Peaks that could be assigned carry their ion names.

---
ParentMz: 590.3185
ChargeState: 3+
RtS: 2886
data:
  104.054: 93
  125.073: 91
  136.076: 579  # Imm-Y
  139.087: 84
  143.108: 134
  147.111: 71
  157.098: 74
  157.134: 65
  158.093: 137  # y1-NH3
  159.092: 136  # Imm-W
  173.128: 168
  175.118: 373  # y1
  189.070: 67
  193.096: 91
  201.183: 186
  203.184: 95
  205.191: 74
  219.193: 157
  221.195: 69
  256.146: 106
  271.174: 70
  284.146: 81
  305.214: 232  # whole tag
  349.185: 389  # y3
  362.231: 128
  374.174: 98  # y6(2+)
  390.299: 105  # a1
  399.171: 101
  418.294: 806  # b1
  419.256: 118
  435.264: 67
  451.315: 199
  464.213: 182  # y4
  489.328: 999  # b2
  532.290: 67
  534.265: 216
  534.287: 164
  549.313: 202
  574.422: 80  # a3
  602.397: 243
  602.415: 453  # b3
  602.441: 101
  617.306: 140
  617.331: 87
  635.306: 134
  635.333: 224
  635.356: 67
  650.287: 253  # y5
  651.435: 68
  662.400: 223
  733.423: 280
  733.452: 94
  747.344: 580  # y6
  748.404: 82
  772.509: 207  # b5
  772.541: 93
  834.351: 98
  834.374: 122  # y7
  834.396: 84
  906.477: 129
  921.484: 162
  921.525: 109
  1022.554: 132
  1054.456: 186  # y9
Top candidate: [iTRAQ8plex]-IALLGYSPWDSSR (prob. 99%)
Calculated monoisotopic mass: 1767.9462 Da; Precursor mass error: -7.1 ppm; Explained intensity: 51%; Backbone bonds with an ion: 11 of 12; From protein: VWFA domain-containing protein (COL6A6, A0ABI7ZNB0); Location: 2003-2015; Organism: Felis catus

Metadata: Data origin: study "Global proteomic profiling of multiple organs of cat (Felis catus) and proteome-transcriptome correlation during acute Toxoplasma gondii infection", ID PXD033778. The specimen is from Felis catus. The sample: time: 7 days post-infection. The sample was digested using trypsin. The data come from TripleTOF 5600.